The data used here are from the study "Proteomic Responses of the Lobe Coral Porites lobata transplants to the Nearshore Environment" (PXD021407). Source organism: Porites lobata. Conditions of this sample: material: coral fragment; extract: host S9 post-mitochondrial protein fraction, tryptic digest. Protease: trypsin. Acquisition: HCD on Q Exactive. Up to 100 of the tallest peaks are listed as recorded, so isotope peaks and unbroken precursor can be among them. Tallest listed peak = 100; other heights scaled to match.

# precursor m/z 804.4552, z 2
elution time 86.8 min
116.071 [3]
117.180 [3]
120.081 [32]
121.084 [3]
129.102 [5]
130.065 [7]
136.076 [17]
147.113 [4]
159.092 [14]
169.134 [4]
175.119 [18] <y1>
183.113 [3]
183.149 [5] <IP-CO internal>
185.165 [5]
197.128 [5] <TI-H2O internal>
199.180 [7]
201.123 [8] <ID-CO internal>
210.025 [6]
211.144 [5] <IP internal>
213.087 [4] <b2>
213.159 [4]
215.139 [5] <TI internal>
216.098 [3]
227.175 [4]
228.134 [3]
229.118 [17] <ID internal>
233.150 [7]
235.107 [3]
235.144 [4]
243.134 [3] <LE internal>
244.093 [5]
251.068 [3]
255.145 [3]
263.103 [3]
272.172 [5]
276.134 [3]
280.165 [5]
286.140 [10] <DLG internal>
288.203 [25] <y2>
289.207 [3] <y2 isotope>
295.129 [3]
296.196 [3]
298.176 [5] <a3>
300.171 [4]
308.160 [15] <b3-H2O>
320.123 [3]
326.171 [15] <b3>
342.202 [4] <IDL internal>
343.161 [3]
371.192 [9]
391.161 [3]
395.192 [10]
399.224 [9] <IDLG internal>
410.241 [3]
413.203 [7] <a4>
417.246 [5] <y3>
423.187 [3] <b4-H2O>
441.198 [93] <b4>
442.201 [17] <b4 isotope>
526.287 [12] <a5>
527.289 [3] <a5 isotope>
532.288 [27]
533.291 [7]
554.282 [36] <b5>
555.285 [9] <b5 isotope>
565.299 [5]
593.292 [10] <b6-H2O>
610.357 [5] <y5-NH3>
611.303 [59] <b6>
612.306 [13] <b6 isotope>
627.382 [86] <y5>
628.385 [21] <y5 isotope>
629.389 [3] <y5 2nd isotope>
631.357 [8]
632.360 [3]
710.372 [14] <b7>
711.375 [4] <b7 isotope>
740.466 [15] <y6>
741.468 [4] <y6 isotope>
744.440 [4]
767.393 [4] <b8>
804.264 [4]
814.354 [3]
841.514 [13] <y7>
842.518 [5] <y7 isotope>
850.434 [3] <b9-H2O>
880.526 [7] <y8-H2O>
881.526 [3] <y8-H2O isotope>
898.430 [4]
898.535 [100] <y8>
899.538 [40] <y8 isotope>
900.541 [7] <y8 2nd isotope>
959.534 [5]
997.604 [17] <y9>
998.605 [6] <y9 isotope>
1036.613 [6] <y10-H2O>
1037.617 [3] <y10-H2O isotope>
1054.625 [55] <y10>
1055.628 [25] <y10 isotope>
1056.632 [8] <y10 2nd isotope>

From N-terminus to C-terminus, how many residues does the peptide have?
15 residues.

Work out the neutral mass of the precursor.
Multiplying (m/z − 1.00728) by 2 gives a neutral mass of 1606.896 Da.

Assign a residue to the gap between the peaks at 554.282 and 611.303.
Observed 57.021, residue mass 57.021, matched to glycine (G).

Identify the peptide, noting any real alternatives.
1. (pyro)-QTIDLGVGTIPLEIR - very high, 99%

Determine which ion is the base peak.
m/z 898.535 represents y8, namely the last 8 residues (GTIPLEIR), charge 1+.

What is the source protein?
BHLH domain-containing protein (PLOB_00025337, A0ABN8MWH9), residues 932 to 946.

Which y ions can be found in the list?
y1, y2, y3, y5, y6, y7, y8, y9 and y10.